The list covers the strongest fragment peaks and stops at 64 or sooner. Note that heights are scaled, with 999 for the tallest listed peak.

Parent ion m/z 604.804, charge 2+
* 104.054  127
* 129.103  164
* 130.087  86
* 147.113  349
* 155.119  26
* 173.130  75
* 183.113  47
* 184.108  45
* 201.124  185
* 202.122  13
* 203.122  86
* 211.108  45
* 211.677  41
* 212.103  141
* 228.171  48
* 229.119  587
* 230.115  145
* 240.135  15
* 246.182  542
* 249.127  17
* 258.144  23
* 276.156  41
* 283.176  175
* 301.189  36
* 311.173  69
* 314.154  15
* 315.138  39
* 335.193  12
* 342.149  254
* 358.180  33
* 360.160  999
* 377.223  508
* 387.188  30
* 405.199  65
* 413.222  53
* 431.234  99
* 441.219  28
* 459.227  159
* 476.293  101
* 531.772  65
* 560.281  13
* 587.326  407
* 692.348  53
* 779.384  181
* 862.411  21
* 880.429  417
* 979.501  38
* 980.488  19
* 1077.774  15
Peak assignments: 129.103 (y1-H2O+) | 130.087 (y1-NH3+) | 147.113 (y1+) | 202.122 (a3+) | 212.103 (b3-H2O+) | 230.115 (b3+) | 258.144 (y2-H2O+) | 276.156 (y2+) | 311.173 (b4-H2O+) | 387.188 (y3-H2O+) | 405.199 (y3+) | 531.772 (y10-H2O++) | 560.281 (y11-H2O++) | 692.348 (y6+) | 779.384 (y7+) | 862.411 (y8-H2O+) | 880.429 (y8+) | 979.501 (y9+)
Possible sequences:
  AGTVTSSTVEEK (99%)
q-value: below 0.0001 | Source protein: Heme-based aerotactic transducer HemAT (hemAT, O07621) | Location: 236-247 | Organism: Bacillus subtilis | Precursor neutral mass: 1207.593 Da | Order not fixed by the main ion series: A1-T3, S7-V9

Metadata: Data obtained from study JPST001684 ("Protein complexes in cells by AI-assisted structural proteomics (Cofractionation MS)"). The sample comes from Bacillus subtilis subsp. subtilis str. 168. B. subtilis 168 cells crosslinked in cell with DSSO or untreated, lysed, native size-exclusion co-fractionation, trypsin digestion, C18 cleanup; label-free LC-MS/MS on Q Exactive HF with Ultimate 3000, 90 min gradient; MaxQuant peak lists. The sample: strain: 168. Proteins were proteolysed with trypsin.